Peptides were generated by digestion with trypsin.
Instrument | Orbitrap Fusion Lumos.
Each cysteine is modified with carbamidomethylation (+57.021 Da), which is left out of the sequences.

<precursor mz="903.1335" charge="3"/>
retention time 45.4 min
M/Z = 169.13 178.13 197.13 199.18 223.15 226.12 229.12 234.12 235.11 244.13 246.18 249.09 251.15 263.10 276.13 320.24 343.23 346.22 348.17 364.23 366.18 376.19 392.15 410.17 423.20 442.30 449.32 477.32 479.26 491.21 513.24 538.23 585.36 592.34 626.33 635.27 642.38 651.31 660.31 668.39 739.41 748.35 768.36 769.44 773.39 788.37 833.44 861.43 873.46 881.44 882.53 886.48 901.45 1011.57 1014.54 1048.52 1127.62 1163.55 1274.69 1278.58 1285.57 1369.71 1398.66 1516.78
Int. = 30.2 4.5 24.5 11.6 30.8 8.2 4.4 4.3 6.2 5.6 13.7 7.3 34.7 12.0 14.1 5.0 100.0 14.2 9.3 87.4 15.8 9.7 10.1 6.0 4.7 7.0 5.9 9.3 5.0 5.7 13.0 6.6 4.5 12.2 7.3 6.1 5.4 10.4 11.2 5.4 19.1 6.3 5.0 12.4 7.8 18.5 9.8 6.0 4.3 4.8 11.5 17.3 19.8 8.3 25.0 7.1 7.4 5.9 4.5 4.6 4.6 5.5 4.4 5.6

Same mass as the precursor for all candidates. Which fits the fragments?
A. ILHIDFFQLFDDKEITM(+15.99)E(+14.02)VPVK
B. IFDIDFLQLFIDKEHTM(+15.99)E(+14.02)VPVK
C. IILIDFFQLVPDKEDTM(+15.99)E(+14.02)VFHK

Option A.

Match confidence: fairly confident, 90%
Labelled peaks:
y2 +VK: 246.18
y3 +P: 343.23
y4 +V: 442.30
y5 +E(+14.02): 585.36
y7 +TM(+15.99): 833.44
b3 +ILH: 364.23
b4 +I: 477.32
b5 +D: 592.34
b6 +F: 739.41
b7 +F: 886.48
b8 +Q: 1014.54
b9 +L: 1127.62
b10 +F: 1274.69
b14^2: 881.44
y6-CH4SO: 668.39
y7-CH4SO: 769.44
y8-CH4SO: 882.53
y9-CH4SO: 1011.57
y12-CH4SO: 1369.71
y13-CH4SO: 1516.78
b3-H2O: 346.22
a2: 199.18
a4: 449.32
int VP-CO: 169.13
int VP: 197.13
int LH-CO: 223.15
int ID: 229.12
int DF-CO: 235.11
int DK: 244.13
int TM(+15.99): 249.09
int LH: 251.15
int DF: 263.10
int FQ: 276.13
int HID: 366.18
int IDF: 376.19
int TM(+15.99)E(+14.02): 392.15
int DFF: 410.17
int FFQ: 423.20
int LHID: 479.26
int LFDD: 491.21
int HIDF: 513.24
int DFFQ: 538.23